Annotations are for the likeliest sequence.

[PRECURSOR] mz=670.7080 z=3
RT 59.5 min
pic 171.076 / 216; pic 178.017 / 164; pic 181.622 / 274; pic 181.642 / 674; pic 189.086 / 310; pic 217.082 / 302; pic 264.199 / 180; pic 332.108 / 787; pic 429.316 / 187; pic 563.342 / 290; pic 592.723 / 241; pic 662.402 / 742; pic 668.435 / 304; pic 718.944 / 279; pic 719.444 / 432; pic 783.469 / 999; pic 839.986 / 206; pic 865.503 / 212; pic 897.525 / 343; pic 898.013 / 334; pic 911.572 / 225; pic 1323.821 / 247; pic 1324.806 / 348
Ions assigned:
mz,ion
668.435,y6
783.469,y7 +D
911.572,y8 +K
563.342,y10^2+ +TL
1323.821,y12 +PT
662.402,y12^2+
718.944,y13^2+ +L
897.525,y16^2+ +DLE
217.082,b2 +TD
332.108,b3 +D
189.086,a2
719.444,y13^2+ isotope
Possible identities: {"TDDLELPTTLKDGLPLLR": "highly likely, 90%"}
Formula: C89H152N22O30
Theoretical neutral mass: 2009.1045 Da
Mass error: -1.1 ppm
Source protein: Protein DOP1 (DOP1, Q03921)
Protein positions: 1634-1651
Taxon: Saccharomyces cerevisiae
Order taken from the database: T1-D2, L4-E5, P7-T8, T9-L10, G13-R18

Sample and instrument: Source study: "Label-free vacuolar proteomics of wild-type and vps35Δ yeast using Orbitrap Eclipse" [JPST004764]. Species: Saccharomyces cerevisiae. Recorded for this sample: strain: BY4741; material: isolated vacuoles; genotype: vps35 deletion; time: stationary phase. The digestion used trypsin. Peptides were fragmented with HCD and the spectra were recorded on Orbitrap Eclipse.